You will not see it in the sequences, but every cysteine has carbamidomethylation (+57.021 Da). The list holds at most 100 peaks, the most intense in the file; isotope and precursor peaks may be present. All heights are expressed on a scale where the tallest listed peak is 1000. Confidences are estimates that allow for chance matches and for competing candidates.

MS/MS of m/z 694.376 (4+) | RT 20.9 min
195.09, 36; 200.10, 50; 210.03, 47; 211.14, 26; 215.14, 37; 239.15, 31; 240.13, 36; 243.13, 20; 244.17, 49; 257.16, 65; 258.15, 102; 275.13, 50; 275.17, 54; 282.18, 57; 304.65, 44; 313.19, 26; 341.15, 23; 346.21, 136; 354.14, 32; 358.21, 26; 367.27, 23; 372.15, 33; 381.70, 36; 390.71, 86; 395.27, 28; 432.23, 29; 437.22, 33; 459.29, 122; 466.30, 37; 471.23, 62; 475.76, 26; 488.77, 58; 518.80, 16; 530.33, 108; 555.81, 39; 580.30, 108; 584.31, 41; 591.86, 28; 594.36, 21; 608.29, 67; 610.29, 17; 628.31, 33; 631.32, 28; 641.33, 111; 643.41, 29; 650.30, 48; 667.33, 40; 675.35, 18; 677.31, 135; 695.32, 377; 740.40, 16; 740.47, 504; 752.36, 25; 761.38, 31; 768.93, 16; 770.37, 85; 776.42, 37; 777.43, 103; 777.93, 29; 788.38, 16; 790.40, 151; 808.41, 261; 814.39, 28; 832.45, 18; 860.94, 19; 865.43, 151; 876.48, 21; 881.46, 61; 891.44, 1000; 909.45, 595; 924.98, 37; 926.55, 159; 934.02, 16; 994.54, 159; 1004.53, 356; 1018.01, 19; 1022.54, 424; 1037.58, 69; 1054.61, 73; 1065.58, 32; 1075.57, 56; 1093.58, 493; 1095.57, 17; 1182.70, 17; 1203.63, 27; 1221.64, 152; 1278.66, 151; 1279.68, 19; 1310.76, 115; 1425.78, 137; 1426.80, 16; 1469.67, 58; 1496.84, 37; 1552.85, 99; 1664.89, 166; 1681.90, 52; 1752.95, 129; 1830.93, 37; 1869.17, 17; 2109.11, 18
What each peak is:
275.17: y2+
346.21: y3+
459.29: y4+
530.33: y5+
643.41: y6+
740.47: y7+
926.55: y8+
1054.61: y9+
1182.70: y10+
591.86: y10++
1310.76: y12+
1425.78: y13+
1496.84: y14+
777.43: y15++
1681.90: y16+
1752.95: y17+
471.23: b4+
608.29: b5+
304.65: b5++
808.41: b7+
909.45: b8+
1022.54: b9+
1093.58: b10+
1221.64: b11+
1278.66: b12+
675.35: b13++
761.38: b15++
860.94: b17++
924.98: b18++
1018.01: b19++
257.16: y2-H2O+
258.15: y2-NH3+
1037.58: y9-NH3+
740.40: y14-NH3++
1664.89: y16-NH3+
677.31: b6-H2O+
790.40: b7-H2O+
891.44: b8-H2O+
1004.53: b9-H2O+
1075.57: b10-H2O+
1203.63: b11-H2O+
631.32: b12-NH3++
788.38: b16-NH3++
1830.93: b18-H2O+
580.30: a5+
881.46: a8+
994.54: a9+
1065.58: a10+
200.10: int. AQ
211.14: int. PL
215.14: int. LT
282.18: int. PLA
313.19: int. LAQ
372.15: int. QGAN(+0.98)
395.27: int. PLAL
466.30: int. PLALA
594.36: int. PLALAQ
777.93: y15++ iso1
Best candidate: DAQRHSLTLAQGAN(+0.98)GAKQWPLALAQK
Certainty: near certain, 98%
Observed mass: 2773.475 Da | Order taken from the database: D1-R4, S6-L7, Q25-K26

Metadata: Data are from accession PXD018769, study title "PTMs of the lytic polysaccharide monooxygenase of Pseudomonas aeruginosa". Species of origin: Pseudomonas aeruginosa. The sample: material: purified CbpD protein. Digestion: trypsin. MS used: Q Exactive.